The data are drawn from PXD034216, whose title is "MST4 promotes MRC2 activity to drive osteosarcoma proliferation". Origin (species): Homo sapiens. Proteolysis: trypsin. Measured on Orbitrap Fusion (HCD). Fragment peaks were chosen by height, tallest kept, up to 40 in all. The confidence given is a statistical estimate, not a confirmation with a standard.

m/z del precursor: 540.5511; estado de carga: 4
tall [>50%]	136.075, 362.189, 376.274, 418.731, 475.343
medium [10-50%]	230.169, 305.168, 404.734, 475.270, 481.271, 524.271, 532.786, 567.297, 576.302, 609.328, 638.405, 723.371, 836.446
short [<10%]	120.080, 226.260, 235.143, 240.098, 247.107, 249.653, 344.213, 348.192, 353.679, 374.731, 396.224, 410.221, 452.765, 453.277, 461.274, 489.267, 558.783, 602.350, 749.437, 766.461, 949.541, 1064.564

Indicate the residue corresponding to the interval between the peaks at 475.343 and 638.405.
They sit 163.062 apart, and that matches tyrosine (Y) (residue mass 163.063).

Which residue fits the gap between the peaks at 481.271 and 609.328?
The interval measures 128.057 and matches glutamine (Q), residue mass 128.059.

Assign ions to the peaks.
376.274 is y1 +K(tmt), 475.343 is y2 +V, 638.405 is y3 +Y, 766.461 is y4 +Q, 344.213 is b1 +(tmt)-N, 481.271 is b2 +H, 609.328 is b3 +Q, 305.168 is b3++, 723.371 is b4 +N, 362.189 is b4++, 418.731 is b5++ +L, 949.541 is b6 +L, 475.270 is b6++, 1064.564 is b7 +D, 532.786 is b7++, 576.302 is b8++ +S, 749.437 is y4-NH3, 353.679 is b4-NH3++, 410.221 is b5-NH3++, 524.271 is b7-NH3++, 567.297 is b8-H2O++, 453.277 is a2, 136.075 is immonium Y, 230.169 is cleaved tag

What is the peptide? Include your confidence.
#1 (tmt)-NHQNLLDSLEQYVK(tmt), secure, 99%

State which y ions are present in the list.
y1, y2, y3 and y4.